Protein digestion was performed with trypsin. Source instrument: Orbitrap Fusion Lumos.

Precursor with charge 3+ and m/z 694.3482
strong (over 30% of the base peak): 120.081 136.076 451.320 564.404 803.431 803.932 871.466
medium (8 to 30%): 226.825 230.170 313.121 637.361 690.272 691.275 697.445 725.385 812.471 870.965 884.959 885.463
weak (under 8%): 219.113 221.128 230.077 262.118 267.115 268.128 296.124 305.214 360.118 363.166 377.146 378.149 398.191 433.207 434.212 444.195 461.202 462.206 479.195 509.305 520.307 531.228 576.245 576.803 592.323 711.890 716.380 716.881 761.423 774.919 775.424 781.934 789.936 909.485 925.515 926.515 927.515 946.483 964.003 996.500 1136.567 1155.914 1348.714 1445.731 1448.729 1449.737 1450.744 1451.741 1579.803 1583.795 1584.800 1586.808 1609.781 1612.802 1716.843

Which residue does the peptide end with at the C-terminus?
Tyrosine (Y).

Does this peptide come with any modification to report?
Yes, the peptide carries a TMTpro tag on the N-terminus.

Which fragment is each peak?
120.081 → imm(F)
136.076 → imm(Y)
305.214 → tag ion
313.121 → y2
576.803 → b7++
592.323 → b3
716.380 → b10-H2O++
716.881 → b10-H2O++ M+1
725.385 → b10++
774.919 → b11++
775.424 → b11++ M+1
803.431 → b12++
803.932 → b12++ M+1
884.959 → b13++
885.463 → b13++ M+1
996.500 → b6
1348.714 → b9

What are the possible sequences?
(tmtpro)-TGEQFERPVTVGYMY (secure)

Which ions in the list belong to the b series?
b3, b6, b7, b9, b10, b11, b12 and b13.

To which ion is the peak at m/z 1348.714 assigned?
The m/z 1348.714 peak is b9, meaning the first 9 residues (TGEQFERPV), charge 1+.

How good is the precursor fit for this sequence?
Referenced to the computed m/z of 694.3493, the error is -1.6 ppm.

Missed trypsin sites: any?
None were missed.